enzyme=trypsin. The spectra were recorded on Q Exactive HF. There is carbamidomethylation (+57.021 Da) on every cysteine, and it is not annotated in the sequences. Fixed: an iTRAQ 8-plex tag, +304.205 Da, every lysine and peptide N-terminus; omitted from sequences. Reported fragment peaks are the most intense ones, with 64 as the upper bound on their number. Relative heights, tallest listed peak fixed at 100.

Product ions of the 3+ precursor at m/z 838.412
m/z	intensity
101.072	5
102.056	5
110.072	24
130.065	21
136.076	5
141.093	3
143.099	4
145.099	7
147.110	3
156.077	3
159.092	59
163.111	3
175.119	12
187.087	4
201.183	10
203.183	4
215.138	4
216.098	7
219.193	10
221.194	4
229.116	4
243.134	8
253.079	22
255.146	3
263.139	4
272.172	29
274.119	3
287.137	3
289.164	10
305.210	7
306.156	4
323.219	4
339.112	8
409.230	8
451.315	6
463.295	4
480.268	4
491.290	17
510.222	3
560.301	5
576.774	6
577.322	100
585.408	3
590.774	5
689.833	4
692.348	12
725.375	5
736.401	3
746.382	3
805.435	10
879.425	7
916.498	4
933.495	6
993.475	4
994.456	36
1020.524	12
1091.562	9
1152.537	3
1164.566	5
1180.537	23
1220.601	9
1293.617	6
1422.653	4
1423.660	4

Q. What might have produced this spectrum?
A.
  WSWDDWLEASQLDPAHPR (near certain, 99%)

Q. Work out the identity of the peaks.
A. y1 (175.119), y2 (272.172), y3 (409.230), y4 (480.268), y5 (577.322), y5^2 (289.164), y6 (692.348), y7 (805.435), y8 (933.495), y9 (1020.524), y10 (1091.562), y11 (1220.601), b1 (491.290), b4 (879.425), b5 (994.456), b6 (1180.537), b7 (1293.617), b8 (1422.653), y2-NH3 (255.146), y5-NH3 (560.301), a1 (463.295), a3 (736.401), a6 (1152.537), int. LE-CO (215.138), int. SQ (216.098), int. LD (229.116), int. LE (243.134), int. SW (274.119), int. ASQ (287.137), int. PAH (306.156), immonium Q (101.072), immonium E (102.056), immonium H (110.072), immonium W (159.092), tag ion (305.210), b8 isotope (1423.660)